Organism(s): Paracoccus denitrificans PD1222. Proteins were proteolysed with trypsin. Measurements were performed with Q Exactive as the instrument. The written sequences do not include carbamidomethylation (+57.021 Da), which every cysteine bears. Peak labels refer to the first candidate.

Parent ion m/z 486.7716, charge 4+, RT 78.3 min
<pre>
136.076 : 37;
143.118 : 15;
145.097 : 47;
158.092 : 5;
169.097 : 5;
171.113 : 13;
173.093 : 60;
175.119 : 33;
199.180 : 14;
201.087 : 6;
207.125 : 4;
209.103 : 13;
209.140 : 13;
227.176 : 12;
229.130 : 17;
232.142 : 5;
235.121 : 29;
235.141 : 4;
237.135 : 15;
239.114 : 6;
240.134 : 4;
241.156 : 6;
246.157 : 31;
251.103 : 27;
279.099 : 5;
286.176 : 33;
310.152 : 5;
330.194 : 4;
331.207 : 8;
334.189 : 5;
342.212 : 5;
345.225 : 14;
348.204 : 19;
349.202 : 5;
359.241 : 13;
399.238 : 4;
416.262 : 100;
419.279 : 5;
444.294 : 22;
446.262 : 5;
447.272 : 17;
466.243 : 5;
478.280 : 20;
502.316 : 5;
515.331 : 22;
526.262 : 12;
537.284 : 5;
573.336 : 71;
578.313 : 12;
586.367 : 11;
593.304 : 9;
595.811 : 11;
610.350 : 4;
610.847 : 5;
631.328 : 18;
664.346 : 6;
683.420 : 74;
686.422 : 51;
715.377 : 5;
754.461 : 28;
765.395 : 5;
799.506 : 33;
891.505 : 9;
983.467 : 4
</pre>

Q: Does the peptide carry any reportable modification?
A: None to report.

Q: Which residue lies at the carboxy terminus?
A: Arginine, symbol R.

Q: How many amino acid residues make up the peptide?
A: It has 19 residues.

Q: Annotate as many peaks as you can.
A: y4 at 416.262, y7 at 683.420, y1 at 175.119, y2 at 246.157, int. PH at 235.121, y8 at 754.461, y5 at 515.331, b3 at 348.204, b12^2+ at 631.328, y2-NH3 at 229.130, b4 at 447.272, int. GL-CO at 143.118, int. HV at 237.135, int. GL at 171.113, int. HV-CO at 209.140, int. HA at 209.103, y3 at 359.241, b5 at 578.313, y6 at 586.367, b11^2+ at 595.811, int. TH at 239.114, y9^2+ at 446.262, int. THA at 310.152, y7^2+ at 342.212, int. AP at 169.097, b14^2+ at 715.377, y13^2+ isotope at 610.847, a4 at 419.279, int. PHV at 334.189, y1-NH3 at 158.092, int. PH-CO at 207.125, b3-H2O at 330.194, int. APA at 240.134, y4-NH3 at 399.238, y13^2+ at 610.350

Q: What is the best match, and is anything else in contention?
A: LPHVMFGGLTHAPAVGLAR (near certain, 99%)

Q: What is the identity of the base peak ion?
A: The ion y4 gives the peak at m/z 416.262; it corresponds to the last 4 residues (GLAR), charge 1+.

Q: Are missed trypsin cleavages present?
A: No missed sites.

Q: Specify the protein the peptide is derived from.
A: Adenosylmethionine-8-amino-7-oxononanoate aminotransferase (bioA, A1B659), residues 73 to 91.